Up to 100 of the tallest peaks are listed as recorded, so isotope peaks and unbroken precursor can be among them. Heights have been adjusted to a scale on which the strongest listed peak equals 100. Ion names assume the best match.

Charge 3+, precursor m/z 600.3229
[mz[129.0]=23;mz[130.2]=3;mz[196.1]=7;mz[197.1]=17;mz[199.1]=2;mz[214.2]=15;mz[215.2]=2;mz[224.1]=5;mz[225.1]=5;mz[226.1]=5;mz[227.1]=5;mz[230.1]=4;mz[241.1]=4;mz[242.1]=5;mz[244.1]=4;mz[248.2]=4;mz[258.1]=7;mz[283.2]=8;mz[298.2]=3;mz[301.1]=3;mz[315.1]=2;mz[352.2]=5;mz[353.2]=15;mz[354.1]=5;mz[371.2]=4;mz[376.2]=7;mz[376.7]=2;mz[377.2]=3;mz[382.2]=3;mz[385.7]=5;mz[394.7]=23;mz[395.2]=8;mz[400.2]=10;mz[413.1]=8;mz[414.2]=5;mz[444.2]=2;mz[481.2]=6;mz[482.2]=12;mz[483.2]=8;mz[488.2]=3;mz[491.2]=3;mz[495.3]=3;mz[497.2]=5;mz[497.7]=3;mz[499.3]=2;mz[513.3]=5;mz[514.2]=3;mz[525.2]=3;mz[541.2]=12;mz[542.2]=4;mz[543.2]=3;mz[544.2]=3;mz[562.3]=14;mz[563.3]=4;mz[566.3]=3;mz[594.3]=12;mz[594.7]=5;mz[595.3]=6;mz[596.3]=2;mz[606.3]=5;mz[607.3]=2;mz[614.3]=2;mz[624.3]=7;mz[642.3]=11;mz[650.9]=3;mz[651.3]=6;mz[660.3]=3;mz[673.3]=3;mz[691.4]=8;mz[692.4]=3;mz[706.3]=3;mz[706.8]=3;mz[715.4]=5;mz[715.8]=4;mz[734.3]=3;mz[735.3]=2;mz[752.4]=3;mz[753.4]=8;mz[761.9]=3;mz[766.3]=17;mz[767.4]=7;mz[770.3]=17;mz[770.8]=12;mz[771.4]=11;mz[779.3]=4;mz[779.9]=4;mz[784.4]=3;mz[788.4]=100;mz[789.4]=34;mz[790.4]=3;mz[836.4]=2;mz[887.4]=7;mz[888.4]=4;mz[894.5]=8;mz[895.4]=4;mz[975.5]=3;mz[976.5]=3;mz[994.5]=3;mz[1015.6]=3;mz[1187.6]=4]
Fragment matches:
248.2	y2 +TK
376.2	y3 +K
491.2	y4 +D
562.3	y5 +A
691.4	y6 +E
788.4	y7 +P
394.7	y7++
887.4	y8 +V
1015.6	y9 +K
1187.6	y11 +GD
242.1	b2 +QI
499.3	b4 +QE
784.4	b7 +LGD
129.0	y1-H2O
353.2	b3-NH3
482.2	b4-NH3
766.3	b7-H2O
894.5	b8-H2O
214.2	a2
594.3	y11++ or b5-H2O
642.3	y12-NH3++ or y12-H2O++
770.3	y7-H2O or y14-H2O++
563.3	y5 isotope
692.4	y6 isotope
789.4	y7 isotope
888.4	y8 isotope
895.4	b8-H2O isotope
Candidates:
1. QIQELGDKVPEADKTK (0.99)
Monoisotopic mass: 1797.9472 Da; Precursor error: -0.2 ppm; Explained intensity: 52%; Bond coverage: 11 of 15; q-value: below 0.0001; Organism: Trichodesmium erythraeum; Measured neutral mass: 1797.947 Da; Order not shown by the fragments: Q1-I2, Q3-E4, G6-D7, T15-K16

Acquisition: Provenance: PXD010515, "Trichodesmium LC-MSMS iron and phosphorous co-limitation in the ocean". Sampled organism(s): Trichodesmium erythraeum IMS101. Sample conditions: strain: IMS101. Enzyme: trypsin. Data acquired on Orbitrap Fusion. Fragment masses are of low resolution, good to about 0.5 m/z.